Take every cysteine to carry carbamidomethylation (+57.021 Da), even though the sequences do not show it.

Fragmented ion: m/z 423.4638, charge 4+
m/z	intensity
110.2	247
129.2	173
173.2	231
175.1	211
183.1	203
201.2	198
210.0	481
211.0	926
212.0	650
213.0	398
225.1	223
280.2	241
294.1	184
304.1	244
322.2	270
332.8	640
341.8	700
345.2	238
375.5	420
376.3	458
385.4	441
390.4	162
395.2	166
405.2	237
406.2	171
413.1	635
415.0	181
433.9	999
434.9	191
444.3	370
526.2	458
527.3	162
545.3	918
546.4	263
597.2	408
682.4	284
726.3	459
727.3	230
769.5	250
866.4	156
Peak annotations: {"y1": 175.1, "y3": 345.2, "y3^2": 173.2, "y4": 444.3, "y5": 545.3, "y6": 682.4, "y6^2": 341.8, "y7": 769.5, "y7^2": 385.4, "y8": 866.4, "y8^2": 433.9, "b3": 413.1, "b4": 526.2, "b5": 597.2, "b6": 726.3, "b3-H2O": 395.2, "imm(H)": 110.2, "b4+i": 527.3, "y5+i": 546.4, "b6+i": 727.3}
Leading candidate: DCHLAQ(+0.98)VPSHTVVAR
ID confidence: high
Molecular formula: C71H115N23O23S | Theoretical neutral mass: 1689.8257 Da | Precursor error: +0.2 ppm | Cleavages seen: 11 of 14 | Organism: Homo sapiens | Observed mass: 1689.826 Da | Residues whose order the peaks leave open: D1-H3, V13-A14

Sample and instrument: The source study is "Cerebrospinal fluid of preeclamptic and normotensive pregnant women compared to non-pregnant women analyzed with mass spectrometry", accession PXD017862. The sample was obtained from Homo sapiens. Proteolysis was carried out with trypsin. How were the spectra acquired? On Orbitrap Fusion Lumos, using HCD. Fragments were measured at unit resolution, so match them within 0.5 m/z.